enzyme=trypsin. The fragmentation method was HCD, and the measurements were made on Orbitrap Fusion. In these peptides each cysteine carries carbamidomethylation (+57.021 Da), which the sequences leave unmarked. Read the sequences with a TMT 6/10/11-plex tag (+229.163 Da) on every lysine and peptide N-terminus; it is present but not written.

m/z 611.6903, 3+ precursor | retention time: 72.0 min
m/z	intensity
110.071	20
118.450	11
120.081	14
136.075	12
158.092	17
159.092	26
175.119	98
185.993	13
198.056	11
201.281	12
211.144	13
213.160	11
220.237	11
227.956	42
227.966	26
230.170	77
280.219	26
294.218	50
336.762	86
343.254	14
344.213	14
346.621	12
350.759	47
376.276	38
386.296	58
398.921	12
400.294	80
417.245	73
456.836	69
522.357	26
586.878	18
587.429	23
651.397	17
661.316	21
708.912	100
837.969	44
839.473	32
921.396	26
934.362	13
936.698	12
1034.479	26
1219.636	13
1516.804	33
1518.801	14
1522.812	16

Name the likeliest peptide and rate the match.
KLVLMEQ[+0.9840]DLER, high, 99%

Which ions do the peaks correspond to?
y1 (175.12), y3 (417.25), y5 (661.32), y7 (921.40), y8 (1034.48), b1 (587.43), b1(2+) (294.22), b2(2+) (350.76), b3(2+) (400.29), b4(2+) (456.84), b5(2+) (522.36), b6(2+) (586.88), b7(2+) (651.40), b8(2+) (708.91), y1-NH3 (158.09), int(LV) (213.16), intact tag (230.17)

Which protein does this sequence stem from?
MIP08601p (Tm1-RA, C1C3D3), residues 136 to 146; it is shared, with other genes numbering 1.

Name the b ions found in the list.
b1, b2, b3, b4, b5, b6, b7 and b8.

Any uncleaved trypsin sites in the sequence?
Missed cleavage count: 1; located after K1.

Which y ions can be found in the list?
y1, y3, y5, y7 and y8.